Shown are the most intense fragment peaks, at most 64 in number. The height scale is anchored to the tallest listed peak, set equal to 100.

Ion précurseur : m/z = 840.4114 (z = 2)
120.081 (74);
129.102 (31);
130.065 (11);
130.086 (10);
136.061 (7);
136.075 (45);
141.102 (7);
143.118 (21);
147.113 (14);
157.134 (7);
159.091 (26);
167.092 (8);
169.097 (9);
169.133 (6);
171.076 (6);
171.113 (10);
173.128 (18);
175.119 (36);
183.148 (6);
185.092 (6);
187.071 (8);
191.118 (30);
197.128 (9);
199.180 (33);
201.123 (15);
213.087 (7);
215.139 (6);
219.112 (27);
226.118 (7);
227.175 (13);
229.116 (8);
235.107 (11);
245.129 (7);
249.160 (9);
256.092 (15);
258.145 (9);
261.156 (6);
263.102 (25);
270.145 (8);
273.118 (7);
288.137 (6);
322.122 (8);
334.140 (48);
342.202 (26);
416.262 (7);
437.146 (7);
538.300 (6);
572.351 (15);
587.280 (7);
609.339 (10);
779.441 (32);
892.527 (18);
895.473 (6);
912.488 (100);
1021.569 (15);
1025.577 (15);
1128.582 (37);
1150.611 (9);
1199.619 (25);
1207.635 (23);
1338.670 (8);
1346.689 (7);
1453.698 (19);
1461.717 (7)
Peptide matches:
* AFDFACLPNEGVGLAR (confident)
PTMs: none; Elemental formula: C75H114N20O22S; Precursor mass error: -3.3 ppm; Matched intensity: 49%; Cleavages seen: 9 of 15; Organism: Escherichia coli; Observed mass: 1678.808 Da; Residues whose order the peaks leave open: A1-F2, P8-E10, G11-V12, G13-A15
Peak labels: y9 (912.488); imm(F) (120.081); b3 (334.140); y11 (1128.582); y1 (175.119); a2 (191.118); b2 (219.112); y12 (1199.619); internal-FD (263.102); internal-GL-CO (143.118); y10 (1025.577); y6 (572.351); internal-FD-CO (235.107); internal-GL (171.113); internal-EG (187.071); internal-FAC (322.122); internal-DFAC (437.146); y14 (1461.717); y4 (416.262); y13 (1346.689); internal-ACL (288.137)

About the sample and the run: Species of origin: Escherichia coli. Protein cleavage by trypsin. MS/MS on Q Exactive, fragmentation by HCD.